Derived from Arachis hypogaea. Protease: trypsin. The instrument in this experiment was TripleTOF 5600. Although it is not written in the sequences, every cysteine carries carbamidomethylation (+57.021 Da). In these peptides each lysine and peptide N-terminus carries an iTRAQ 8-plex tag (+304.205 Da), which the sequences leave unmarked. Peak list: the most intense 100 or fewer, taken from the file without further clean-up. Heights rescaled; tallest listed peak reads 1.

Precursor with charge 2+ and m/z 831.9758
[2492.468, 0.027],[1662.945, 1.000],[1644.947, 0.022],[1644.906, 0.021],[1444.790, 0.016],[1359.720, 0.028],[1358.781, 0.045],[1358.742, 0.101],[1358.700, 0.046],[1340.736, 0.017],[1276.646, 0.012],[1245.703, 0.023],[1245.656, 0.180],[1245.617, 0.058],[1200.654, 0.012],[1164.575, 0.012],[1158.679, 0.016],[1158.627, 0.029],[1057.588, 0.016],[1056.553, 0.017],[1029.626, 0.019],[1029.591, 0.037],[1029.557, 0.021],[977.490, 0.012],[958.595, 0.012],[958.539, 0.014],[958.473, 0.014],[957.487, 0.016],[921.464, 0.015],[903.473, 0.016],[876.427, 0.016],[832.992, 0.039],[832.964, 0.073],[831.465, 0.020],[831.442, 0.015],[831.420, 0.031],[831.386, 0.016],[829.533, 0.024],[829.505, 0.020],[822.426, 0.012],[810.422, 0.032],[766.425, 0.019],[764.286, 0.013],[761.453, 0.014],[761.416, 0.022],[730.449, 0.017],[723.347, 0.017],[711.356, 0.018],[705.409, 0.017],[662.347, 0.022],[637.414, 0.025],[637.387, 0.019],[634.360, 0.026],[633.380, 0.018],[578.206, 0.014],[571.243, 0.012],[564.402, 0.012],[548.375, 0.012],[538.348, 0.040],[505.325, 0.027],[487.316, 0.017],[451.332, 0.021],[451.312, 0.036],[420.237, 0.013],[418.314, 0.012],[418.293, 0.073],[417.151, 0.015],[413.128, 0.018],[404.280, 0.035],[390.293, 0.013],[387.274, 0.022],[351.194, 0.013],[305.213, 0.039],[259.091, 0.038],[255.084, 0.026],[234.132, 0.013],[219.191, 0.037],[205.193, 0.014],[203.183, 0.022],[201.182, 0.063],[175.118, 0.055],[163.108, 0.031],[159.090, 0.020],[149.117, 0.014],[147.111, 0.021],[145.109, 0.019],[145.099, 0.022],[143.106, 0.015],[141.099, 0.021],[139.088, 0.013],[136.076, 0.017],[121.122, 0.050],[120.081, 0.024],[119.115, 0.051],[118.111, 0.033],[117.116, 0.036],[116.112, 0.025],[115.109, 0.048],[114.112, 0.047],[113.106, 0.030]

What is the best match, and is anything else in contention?
LSEAESLLEIVR (secure, 99%)

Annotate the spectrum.
175.12: y1 +R; 387.27: y3 +IV; 829.51: y7; 958.54: y8 +E; 1029.59: y9 +A; 1158.63: y10 +E; 1245.66: y11 +S; 418.29: b1 +L; 505.33: b2 +S; 634.36: b3 +E; 705.41: b4 +A; 921.46: b6 +ES; 487.32: b2-H2O; 903.47: b6-H2O; 390.29: a1; 1662.95: parent; 305.21: whole tag; 113.11: reporter ion; 114.11: reporter ion; 115.11: reporter ion; 116.11: reporter ion; 117.12: reporter ion; 118.11: reporter ion; 119.12: reporter ion; 121.12: reporter ion
Further peaks fit a co-eluting peptide: FSGDVFVLDTETLEWK (3+, m/z 832.11): 451.31: y1; 711.36: b4; 810.42: b5; 957.49: b6; 1056.55: b7